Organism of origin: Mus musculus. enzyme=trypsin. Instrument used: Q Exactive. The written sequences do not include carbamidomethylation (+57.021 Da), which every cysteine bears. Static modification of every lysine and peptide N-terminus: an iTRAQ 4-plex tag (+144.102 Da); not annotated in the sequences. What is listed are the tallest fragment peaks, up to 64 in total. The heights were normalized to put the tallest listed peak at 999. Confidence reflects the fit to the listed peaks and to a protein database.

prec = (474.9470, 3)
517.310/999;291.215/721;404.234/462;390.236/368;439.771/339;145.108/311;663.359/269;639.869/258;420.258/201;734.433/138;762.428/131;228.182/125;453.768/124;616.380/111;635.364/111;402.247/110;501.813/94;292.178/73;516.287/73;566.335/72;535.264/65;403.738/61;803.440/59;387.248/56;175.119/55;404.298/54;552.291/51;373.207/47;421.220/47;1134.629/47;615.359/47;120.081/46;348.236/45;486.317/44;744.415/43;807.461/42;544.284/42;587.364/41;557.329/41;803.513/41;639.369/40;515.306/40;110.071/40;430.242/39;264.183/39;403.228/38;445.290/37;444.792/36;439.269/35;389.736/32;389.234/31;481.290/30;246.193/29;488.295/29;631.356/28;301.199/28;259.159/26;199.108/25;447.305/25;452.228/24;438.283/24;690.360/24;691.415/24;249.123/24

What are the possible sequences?
FENKVPEK
Match confidence: 99%

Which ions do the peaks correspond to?
m/z 120.081: imm(F)
m/z 145.108: intact tag
m/z 259.159: y3++
m/z 264.183: a1+
m/z 291.215: y1+
m/z 292.178: b1+
m/z 387.248: int. NK
m/z 402.247: y2-H2O+
m/z 403.228: y2-NH3+
m/z 404.234: b4++
m/z 420.258: y2+
m/z 421.220: b2+
m/z 444.792: y5++
m/z 445.290: y5++ M+1
m/z 453.768: b5++
m/z 486.317: int. NKV
m/z 501.813: y6++
m/z 516.287: int. ENK
m/z 517.310: y3+
m/z 535.264: b3+
m/z 557.329: y7-H2O++
m/z 566.335: y7++
m/z 615.359: int. ENKV
m/z 616.380: y4+
m/z 807.461: b4+

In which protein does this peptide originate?
Cytochrome c oxidase subunit 7A2, mitochondrial (Cox7a2, P48771), residues 24 to 31.